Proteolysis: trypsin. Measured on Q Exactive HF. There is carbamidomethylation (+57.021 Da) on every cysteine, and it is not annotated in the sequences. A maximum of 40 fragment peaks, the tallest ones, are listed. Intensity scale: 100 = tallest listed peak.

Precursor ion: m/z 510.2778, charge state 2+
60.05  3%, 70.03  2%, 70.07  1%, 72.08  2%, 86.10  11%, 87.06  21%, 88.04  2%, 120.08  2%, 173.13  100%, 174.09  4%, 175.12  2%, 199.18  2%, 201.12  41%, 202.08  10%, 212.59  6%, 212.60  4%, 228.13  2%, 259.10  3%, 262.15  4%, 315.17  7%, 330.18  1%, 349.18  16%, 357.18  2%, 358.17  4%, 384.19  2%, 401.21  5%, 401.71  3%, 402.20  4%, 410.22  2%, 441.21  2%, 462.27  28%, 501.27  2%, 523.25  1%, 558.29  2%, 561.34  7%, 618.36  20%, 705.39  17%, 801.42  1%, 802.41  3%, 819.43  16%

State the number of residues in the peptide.
Length: 10 residues.

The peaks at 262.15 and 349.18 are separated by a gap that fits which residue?
Observed difference: 87.03. Matching residue: serine (S). Residue mass: 87.03.

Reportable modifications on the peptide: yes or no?
Modifications to report: none.

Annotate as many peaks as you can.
[(175.12, "y1"), (262.15, "y2"), (349.18, "y3"), (462.27, "y4"), (561.34, "y5"), (618.36, "y6"), (705.39, "y7"), (819.43, "y8"), (410.22, "y8++"), (201.12, "b2"), (315.17, "b3"), (402.20, "b4"), (558.29, "b6"), (801.42, "y8-H2O"), (802.41, "y8-NH3"), (401.21, "y8-H2O++"), (401.71, "y8-NH3++"), (384.19, "b4-H2O"), (441.21, "b5-H2O"), (60.05, "a1"), (173.13, "a2"), (501.27, "prec-H2O++"), (174.09, "NS-CO internal"), (202.08, "NS internal"), (228.13, "LN internal"), (259.10, "NSG internal"), (358.17, "NSGV internal"), (72.08, "imm. V"), (86.10, "imm. L/I"), (87.06, "imm. N")]

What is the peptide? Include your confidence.
SLNSGVLSSR - 99%